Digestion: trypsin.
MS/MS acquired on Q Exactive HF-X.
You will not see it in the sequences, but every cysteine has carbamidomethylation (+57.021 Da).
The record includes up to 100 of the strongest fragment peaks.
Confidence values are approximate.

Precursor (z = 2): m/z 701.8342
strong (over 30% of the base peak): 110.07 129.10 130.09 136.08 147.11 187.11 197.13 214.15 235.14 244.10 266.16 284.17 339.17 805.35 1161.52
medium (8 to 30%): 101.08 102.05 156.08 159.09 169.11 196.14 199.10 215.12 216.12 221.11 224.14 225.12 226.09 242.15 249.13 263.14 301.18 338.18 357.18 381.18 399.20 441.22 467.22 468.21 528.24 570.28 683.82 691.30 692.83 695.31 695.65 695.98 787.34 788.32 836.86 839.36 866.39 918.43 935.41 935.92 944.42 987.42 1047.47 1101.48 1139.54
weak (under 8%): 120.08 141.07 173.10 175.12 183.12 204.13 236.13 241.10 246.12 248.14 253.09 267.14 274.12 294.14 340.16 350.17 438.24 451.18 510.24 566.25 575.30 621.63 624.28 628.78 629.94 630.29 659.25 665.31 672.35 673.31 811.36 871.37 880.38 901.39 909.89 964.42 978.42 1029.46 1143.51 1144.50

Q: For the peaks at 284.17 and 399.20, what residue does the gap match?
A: It works out to 115.03, which fits aspartate (D) (residue mass 115.03).

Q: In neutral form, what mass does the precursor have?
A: 1401.654 Da, where the mass equals 2 times (m/z − 1.00728).

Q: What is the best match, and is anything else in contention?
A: QLNEINYEDHK
Match confidence: very strong, 99%

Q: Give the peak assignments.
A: imm E 102.05; imm H 110.07; y1-17 130.09; imm Y 136.08; y1 147.11; a2 214.15; b2 242.15; int NE 244.10; int DH 253.09; y2 284.17; b3-17 339.17; int LNE 357.18; y3 399.20; b4-18 467.22; b4-17 468.21; y4-18 510.24; y4 528.24; b10^2 628.78; y5 691.30; precursor-18^2 692.83; y6-18 787.34; y6-17 788.32; y6 805.35; y7 918.43; y8-18 1029.46; y8 1047.47; b9-18 1101.48; y9-18 1143.51; y9-17 1144.50; y9 1161.52

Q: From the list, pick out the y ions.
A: y1, y2, y3, y4, y5, y6, y7, y8 and y9.